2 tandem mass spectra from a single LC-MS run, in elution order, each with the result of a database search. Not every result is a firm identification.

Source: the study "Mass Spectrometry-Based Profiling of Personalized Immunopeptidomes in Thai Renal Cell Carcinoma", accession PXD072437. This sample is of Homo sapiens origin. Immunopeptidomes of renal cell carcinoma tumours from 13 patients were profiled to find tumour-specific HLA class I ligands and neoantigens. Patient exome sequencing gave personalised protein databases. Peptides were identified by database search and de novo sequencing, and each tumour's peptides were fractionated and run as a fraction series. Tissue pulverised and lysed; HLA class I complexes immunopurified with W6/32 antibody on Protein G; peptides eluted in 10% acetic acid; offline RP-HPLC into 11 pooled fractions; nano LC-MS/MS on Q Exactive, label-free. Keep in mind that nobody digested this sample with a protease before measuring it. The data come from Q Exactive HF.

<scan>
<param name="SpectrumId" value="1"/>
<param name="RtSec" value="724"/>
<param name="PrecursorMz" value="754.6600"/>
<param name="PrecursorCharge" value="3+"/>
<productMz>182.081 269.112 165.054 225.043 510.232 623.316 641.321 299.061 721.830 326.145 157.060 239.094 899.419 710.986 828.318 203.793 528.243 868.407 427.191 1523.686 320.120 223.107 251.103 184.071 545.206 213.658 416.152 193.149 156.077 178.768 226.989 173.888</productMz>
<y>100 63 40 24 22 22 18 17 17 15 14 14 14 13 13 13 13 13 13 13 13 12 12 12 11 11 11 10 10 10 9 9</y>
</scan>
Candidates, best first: unidentified

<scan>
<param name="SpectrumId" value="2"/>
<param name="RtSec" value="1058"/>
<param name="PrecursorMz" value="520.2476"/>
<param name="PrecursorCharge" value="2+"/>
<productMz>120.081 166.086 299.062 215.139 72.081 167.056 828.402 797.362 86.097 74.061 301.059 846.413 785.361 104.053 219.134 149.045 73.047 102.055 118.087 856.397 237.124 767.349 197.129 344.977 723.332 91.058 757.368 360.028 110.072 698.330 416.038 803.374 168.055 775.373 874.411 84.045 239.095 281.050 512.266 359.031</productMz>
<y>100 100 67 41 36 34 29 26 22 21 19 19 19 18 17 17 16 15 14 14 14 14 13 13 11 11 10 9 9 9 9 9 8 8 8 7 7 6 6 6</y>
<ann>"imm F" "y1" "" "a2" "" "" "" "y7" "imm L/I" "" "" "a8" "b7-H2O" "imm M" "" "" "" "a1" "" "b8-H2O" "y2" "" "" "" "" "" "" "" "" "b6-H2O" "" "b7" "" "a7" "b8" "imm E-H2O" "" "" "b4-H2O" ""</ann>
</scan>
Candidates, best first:
1. EIMREGSAF, probability 0.80